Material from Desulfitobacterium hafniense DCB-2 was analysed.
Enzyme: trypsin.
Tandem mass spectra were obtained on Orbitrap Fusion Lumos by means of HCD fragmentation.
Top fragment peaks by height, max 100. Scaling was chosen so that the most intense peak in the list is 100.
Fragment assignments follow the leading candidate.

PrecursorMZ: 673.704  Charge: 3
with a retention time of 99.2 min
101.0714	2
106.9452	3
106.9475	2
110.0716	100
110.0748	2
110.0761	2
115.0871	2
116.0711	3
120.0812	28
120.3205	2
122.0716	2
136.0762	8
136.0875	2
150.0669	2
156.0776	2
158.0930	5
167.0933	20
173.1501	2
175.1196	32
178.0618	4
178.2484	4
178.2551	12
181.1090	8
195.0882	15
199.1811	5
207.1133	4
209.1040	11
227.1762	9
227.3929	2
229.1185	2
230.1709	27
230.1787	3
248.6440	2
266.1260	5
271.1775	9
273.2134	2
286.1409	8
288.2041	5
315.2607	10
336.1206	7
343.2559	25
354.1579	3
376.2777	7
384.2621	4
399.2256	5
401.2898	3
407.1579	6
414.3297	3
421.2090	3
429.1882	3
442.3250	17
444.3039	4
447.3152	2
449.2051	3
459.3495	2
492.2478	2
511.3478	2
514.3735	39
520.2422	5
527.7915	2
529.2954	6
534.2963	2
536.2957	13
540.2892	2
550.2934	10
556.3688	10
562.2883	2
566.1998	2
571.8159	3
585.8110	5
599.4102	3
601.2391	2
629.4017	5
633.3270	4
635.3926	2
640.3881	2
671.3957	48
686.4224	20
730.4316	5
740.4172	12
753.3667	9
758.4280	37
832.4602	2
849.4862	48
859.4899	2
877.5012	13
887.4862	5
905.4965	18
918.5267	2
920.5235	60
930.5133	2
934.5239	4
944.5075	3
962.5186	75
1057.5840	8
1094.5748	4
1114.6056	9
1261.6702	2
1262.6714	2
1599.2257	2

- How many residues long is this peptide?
  Number of residues: 16.

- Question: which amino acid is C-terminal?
  Residue: arginine (R).

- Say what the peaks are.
  y1 +R at 175.1196; y2 +I at 288.2041; y3 +L at 401.2898; y4 +L at 514.3735; y5 +D at 629.4017; y6 +G at 686.4224; y7 +Y at 849.4862; y8 +A at 920.5235; y9 +H at 1057.5840; y9++ at 529.2954; y10 +G at 1114.6056; y11 +F at 1261.6702; b1 +[+229.1629]-L at 343.2559; b2 +V at 442.3250; b3 +N at 556.3688; b4 +D at 671.3957; b5 +S at 758.4280; b6 +F at 905.4965; b7 +G at 962.5186; b8++ +H at 550.2934; b9++ +A at 585.8110; b12++ +YGD at 753.3667; y1-NH3 at 158.0930; y2-NH3 at 271.1775; y3-NH3 at 384.2621; y7-NH3 at 832.4602; b5-H2O at 740.4172; b6-H2O at 887.4862; b7-H2O at 944.5075; a1 at 315.2607; a2 at 414.3297; a5 at 730.4316; a6 at 877.5012; a7 at 934.5239; internal GH-CO at 167.0933; internal HA-CO at 181.1090; internal GH at 195.0882; internal LL-CO at 199.1811; internal HA at 209.1040; internal LL at 227.1762; internal DL at 229.1185; internal GHA at 266.1260; internal GDL at 286.1409; internal YGD at 336.1206; internal GDLL at 399.2256; internal DSFG at 407.1579; internal SFGH at 429.1882; internal YGDL at 449.2051; Imm-H at 110.0716; Imm-F at 120.0812; Imm-Y at 136.0762; intact tag at 230.1709; y11 13C at 1262.6714

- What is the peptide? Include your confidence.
  [+229.1629]-LVNDSFGHAYGDLLIR, probability 0.99

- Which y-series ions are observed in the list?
  y1, y2, y3, y4, y5, y6, y7, y8, y9, y10 and y11.

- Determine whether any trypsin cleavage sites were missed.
  No.